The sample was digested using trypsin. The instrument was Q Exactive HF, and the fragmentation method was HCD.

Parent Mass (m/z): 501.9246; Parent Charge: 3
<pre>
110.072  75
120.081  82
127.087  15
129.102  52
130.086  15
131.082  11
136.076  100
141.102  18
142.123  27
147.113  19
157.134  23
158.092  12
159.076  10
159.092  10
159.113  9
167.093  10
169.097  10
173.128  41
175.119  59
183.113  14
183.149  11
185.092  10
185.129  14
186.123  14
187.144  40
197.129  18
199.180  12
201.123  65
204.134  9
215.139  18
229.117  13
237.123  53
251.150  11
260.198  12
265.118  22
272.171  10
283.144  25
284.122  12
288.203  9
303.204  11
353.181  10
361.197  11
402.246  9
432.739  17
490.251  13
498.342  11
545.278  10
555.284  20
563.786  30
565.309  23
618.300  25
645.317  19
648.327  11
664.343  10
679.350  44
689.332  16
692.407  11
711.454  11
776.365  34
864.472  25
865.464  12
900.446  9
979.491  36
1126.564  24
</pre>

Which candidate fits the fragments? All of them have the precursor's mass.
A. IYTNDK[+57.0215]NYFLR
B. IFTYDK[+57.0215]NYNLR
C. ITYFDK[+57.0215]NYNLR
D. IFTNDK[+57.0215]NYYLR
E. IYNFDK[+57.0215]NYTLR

C

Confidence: 90%
Annotation: y1 (175.119); y2 (288.203); y3 (402.246); y4 (565.309); y5 (679.350); y6 (864.472); y6++ (432.739); y7 (979.491); y7++ (490.251); y8 (1126.564); y8++ (563.786); y9++ (645.317); b2 (215.139); y1-NH3 (158.092); b2-H2O (197.129); a2 (187.144); int(TY-CO) (237.123); int(TY) (265.118); immonium F (120.081); immonium Y (136.076)